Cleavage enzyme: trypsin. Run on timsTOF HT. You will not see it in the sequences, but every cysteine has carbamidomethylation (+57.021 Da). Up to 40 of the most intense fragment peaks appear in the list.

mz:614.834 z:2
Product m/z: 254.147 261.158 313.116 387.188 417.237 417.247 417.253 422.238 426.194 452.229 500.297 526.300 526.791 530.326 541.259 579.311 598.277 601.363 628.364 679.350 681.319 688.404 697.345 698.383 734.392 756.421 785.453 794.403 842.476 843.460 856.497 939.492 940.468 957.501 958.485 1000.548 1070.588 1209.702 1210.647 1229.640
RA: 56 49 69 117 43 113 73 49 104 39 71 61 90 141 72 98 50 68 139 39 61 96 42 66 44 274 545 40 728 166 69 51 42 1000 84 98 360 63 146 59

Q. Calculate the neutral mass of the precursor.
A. Neutral mass = 2 × (m/z − 1.00728) = 1227.653 Da.

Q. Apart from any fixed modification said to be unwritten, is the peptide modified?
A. Yes, the peptide carries deamidation on N4.

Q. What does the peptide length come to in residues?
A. 13 residues long.

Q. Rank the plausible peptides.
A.
* ASIN[Deamidated]GPSALGVNK	0.99

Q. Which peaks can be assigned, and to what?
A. 261.158 (y2), 417.247 (y4), 530.326 (y5), 601.363 (y6), 688.404 (y7), 785.453 (y8), 842.476 (y9), 957.501 (y10), 1070.588 (y11), 579.311 (y12++), 387.188 (b4), 541.259 (b6), 939.492 (y10-H2O), 940.468 (y10-NH3), 526.791 (y11-H2O++), 254.147 (b3-H2O), 426.194 (b5-H2O), 681.319 (b8-H2O), 794.403 (b9-H2O)

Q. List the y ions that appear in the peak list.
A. y2, y4, y5, y6, y7, y8, y9, y10, y11 and y12.

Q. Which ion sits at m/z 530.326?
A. The peak at m/z 530.326 is assigned to y5, which represents the last 5 residues (LGVNK), charge 1+.